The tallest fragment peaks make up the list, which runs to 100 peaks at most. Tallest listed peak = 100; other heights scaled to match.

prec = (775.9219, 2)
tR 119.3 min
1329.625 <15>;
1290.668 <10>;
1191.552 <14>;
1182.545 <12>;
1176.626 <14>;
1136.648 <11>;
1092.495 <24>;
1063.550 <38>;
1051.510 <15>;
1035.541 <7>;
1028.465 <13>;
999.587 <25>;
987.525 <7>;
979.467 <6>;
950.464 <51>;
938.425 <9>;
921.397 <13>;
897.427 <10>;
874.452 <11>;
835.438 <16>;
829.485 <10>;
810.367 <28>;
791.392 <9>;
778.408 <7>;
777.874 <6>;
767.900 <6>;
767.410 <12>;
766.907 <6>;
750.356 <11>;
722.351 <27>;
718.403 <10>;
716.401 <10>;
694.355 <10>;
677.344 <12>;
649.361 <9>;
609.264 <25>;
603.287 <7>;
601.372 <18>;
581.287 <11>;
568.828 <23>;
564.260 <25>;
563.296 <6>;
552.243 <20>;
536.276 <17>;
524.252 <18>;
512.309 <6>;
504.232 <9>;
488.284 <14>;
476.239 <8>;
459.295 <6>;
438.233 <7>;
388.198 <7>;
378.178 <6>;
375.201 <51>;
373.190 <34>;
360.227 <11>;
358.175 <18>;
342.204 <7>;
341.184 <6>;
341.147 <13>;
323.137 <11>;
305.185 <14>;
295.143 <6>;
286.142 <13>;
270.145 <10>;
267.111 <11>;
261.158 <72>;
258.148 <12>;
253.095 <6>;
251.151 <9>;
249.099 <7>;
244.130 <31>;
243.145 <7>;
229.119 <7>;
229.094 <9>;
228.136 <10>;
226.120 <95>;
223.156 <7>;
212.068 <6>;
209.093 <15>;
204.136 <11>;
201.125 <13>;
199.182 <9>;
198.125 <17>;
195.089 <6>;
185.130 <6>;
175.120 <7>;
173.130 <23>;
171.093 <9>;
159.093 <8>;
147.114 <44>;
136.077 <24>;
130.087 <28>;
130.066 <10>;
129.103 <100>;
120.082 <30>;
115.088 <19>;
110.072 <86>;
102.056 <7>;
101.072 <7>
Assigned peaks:
mz,ion
147.114,y1+
261.158,y2+
375.201,y3+
488.284,y4+
601.372,y5+
716.401,y6+
829.485,y7+
999.587,y9+
1136.648,y10+
568.828,y10++
718.403,y13++
286.142,b3+
552.243,b5+
609.264,b6+
722.351,b7+
835.438,b8+
950.464,b9+
1063.550,b10+
1176.626,b11+
1290.668,b12+
129.103,y1-H2O+
130.087,y1-NH3+
243.145,y2-H2O+
244.130,y2-NH3+
358.175,y3-NH3+
694.355,b13-NH3++
258.148,a3+
524.252,a5+
766.907,prec-H2O++
767.410,prec-NH3++
195.089,HG internal
201.125,LD-CO internal
228.136,IN internal
229.094,NN internal
229.119,LD internal
249.099,EH-H2O internal
267.111,EH internal
342.204,ILD internal
102.056,immonium E
110.072,immonium H
Leading candidate: DGIEHGILDLINNK, fairly confident, 90%
Modified residues: none; Molecular formula: C67H111N19O23; Calculated monoisotopic mass: 1549.8100 Da; Precursor error: +12.4 ppm; Bond coverage: 12 of 13; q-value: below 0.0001; Stretches of unproven order: G2-I3

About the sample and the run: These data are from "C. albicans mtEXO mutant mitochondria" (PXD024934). Taxon: Candida albicans. Sample conditions: material: isolated mitochondria; extract: FASP trypsin digest. Peptides were generated by digestion with trypsin. MS2 spectra: HCD, acquired on LTQ Orbitrap Elite.